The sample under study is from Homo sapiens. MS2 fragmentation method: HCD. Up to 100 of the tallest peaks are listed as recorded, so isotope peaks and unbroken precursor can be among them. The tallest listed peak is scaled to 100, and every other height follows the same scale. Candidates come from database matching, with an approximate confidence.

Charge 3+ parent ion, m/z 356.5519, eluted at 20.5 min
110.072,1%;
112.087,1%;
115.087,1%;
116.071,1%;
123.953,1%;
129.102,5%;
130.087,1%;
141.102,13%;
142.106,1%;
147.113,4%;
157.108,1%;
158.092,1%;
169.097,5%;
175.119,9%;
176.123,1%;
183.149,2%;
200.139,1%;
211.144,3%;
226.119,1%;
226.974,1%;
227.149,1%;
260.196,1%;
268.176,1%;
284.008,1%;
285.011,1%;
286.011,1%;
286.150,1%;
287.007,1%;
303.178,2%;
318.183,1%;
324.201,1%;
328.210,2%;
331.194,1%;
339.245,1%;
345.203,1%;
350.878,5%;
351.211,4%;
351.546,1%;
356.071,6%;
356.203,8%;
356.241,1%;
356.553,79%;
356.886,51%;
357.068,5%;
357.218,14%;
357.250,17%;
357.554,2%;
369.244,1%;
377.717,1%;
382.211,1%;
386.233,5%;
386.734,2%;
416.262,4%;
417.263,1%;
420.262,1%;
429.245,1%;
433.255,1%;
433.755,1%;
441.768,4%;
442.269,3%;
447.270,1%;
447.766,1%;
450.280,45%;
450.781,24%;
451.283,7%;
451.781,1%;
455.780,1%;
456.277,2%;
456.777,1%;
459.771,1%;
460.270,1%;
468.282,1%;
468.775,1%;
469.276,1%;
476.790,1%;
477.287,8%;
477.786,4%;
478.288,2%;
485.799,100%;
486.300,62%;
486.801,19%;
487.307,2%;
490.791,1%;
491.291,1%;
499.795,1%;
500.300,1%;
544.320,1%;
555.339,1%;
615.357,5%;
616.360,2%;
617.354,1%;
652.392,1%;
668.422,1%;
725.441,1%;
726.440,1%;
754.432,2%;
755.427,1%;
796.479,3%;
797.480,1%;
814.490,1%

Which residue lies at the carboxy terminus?
R, that is, arginine.

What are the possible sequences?
PAKRAQLQR (very high)

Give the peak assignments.
112.087: imm(R-NH3); 141.102: a2; 142.106: a2 isotope; 157.108: y1-H2O; 158.092: y1-NH3; 169.097: b2; 175.119: y1; 176.123: y1 isotope; 200.139: int AK; 227.149: b4^2+; 286.150: y2-NH3; 303.178: y2; 318.183: b6-NH3^2+; 324.201: y8^3+; 350.878: parent-NH3^3+; 351.211: parent-NH3^3+ isotope; 351.546: parent-NH3^3+ 2nd isotope; 356.203: int RAQ; 356.241: int AKR; 356.553: parent^3+; 356.886: parent^3+ isotope; 357.218: parent^3+ 2nd isotope; 357.554: parent^3+ 3rd isotope; 377.717: y6-NH3^2+; 386.233: y6^2+; 386.734: y6^2+ isotope; 416.262: y3; 417.263: y3 isotope; 441.768: y7-NH3^2+; 442.269: y7-NH3^2+ isotope; 447.270: b8^2+; 450.280: y7^2+; 450.781: y7^2+ isotope; 451.283: y7^2+ 2nd isotope; 451.781: y7^2+ 3rd isotope; 477.287: y8-NH3^2+; 477.786: y8-NH3^2+ isotope; 478.288: y8-NH3^2+ 2nd isotope; 485.799: y8^2+; 486.300: y8^2+ isotope; 486.801: y8^2+ 2nd isotope; 487.307: y8^2+ 3rd isotope; 544.320: y4; 615.357: y5; 616.360: y5 isotope; 652.392: b6; 754.432: y6-NH3